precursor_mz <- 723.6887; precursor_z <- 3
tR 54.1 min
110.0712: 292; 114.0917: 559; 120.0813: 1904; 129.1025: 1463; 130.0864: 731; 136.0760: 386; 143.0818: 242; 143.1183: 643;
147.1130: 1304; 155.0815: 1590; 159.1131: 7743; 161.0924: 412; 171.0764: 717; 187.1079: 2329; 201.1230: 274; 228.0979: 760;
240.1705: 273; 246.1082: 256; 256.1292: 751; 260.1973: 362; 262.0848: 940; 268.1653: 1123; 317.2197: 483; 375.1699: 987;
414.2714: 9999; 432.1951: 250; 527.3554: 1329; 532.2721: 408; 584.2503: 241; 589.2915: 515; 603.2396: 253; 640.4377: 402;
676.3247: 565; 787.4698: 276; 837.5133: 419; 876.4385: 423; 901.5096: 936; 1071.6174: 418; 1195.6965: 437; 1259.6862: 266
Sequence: GVNFSVEQGEFVSISGPSGSGK
Conf.: uncertain, 60%
Could also be: another sequence or form (uncertain, 40%)
What each peak is:
  147.1130 y1
  532.2721 y6
  589.2915 y7
  676.3247 y8
  876.4385 y10
  130.0864 y1-NH3
  187.1079 y2-NH3
  129.1025 a2
  120.0813 imm F
Further peaks fit a co-eluting peptide: SVSTGLNM[Oxidation]LLPGIK (2+), giving y2 260.1973, y3 317.2197, y4 414.2714, y5 527.3554, y6 640.4377, y7 787.4698, y8 901.5096, y10 1071.6174

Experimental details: Proteins were proteolysed with trypsin. Spectra were acquired on Q Exactive.